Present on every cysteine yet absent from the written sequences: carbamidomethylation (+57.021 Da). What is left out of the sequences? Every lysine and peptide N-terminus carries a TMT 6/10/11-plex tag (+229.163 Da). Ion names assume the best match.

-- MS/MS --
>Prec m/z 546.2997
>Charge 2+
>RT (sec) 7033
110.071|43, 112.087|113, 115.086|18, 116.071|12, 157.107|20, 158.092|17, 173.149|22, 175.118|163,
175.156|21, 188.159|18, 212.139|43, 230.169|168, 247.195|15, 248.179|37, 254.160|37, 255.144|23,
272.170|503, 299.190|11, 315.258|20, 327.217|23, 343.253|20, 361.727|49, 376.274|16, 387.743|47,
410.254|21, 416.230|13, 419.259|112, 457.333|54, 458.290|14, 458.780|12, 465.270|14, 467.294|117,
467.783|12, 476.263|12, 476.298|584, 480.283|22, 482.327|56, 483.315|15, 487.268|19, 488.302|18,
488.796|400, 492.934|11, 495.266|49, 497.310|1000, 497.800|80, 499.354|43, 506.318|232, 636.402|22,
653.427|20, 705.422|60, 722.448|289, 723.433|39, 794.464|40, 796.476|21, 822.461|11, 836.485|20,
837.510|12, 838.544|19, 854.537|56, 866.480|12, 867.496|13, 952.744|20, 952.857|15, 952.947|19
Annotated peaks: y1 = 175.12, y2 = 272.17, b1 = 343.25, b2 = 499.35, b4 = 653.43, b4(2+) = 327.22, y1-H2O = 157.11, y1-NH3 = 158.09, y2-H2O = 254.16, y2-NH3 = 255.14, y5-H3PO4 = 495.27, b2-NH3 = 482.33, b4-NH3 = 636.40, b5-H3PO4 = 722.45, b5-H3PO4(2+) = 361.73, b6-H3PO4(2+) = 410.25, a1 = 315.26, p-H3PO4(2+) = 497.31, imm R-NH3 = 112.09, tag ion = 230.17
Suggested sequence: LRPGS(ph)PR (confidence 98%)
Mods: phosphorylation on S5; Chemical formula: C41[13C]4H80N14[15N]O14P; Calculated monoisotopic mass: 1090.5851 Da; Error: -0.3 ppm; Matched intensity: 53%; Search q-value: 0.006; Measured neutral mass: 1090.585 Da; Order not fixed by the main ion series: P3-G4

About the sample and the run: Species sampled: Chlamydomonas reinhardtii. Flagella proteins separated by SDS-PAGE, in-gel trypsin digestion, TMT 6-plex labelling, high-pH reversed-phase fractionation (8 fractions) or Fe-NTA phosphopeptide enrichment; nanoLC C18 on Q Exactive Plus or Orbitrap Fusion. The sample: method: TMT 6-plex, Q Exactive Plus. Proteolysis was carried out with trypsin. Fragmentation = HCD.